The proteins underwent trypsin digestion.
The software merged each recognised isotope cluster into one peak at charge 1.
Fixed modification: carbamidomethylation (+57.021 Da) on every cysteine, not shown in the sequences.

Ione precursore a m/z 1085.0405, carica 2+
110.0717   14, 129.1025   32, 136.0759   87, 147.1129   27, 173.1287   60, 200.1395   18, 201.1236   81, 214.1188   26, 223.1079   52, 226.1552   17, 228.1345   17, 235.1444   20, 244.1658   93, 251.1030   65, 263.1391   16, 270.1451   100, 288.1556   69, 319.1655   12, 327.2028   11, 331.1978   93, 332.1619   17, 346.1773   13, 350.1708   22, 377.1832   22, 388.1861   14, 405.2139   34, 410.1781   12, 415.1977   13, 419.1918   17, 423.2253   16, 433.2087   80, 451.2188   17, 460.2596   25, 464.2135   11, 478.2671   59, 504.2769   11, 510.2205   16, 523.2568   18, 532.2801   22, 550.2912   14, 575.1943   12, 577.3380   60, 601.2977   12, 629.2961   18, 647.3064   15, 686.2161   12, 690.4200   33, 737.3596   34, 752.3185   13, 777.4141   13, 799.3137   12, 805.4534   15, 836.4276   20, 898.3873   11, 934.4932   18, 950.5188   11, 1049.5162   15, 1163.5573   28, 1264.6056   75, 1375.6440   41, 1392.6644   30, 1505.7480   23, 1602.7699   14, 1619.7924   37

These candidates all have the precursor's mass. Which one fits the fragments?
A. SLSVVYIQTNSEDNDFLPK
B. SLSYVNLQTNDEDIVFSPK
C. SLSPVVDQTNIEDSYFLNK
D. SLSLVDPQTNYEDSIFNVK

Answer: B, SLSYVNLQTNDEDIVFSPK.

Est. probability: 99%
Explained peaks: 129.1025 is y1-H2O | 136.0759 is imm. Y | 147.1129 is y1 | 173.1287 is a2 | 200.1395 is int NL-CO | 201.1236 is b2 | 214.1188 is int VN | 223.1079 is int SY-CO | 226.1552 is y2-H2O | 228.1345 is int NL | 235.1444 is int YV-CO | 244.1658 is y2 | 251.1030 is int SY | 263.1391 is int YV | 270.1451 is b3-H2O | 288.1556 is b3 | 327.2028 is int VNL | 331.1978 is y3 | 332.1619 is int FSP | 350.1708 is int SYV | 377.1832 is int YVN | 423.2253 is a4 | 433.2087 is b4-H2O | 451.2188 is b4 | 460.2596 is y4-H2O | 464.2135 is int SYVN | 478.2671 is y4 | 532.2801 is b5-H2O | 550.2912 is b5 | 577.3380 is y5 | 647.3064 is b6-NH3 | 690.4200 is y6 | 777.4141 is b7 | 805.4534 is y7 | 934.4932 is y8 | 1049.5162 is y9 | 1163.5573 is y10 | 1264.6056 is y11 | 1375.6440 is y12-NH3 | 1392.6644 is y12 | 1505.7480 is y13 | 1602.7699 is y14-NH3 | 1619.7924 is y14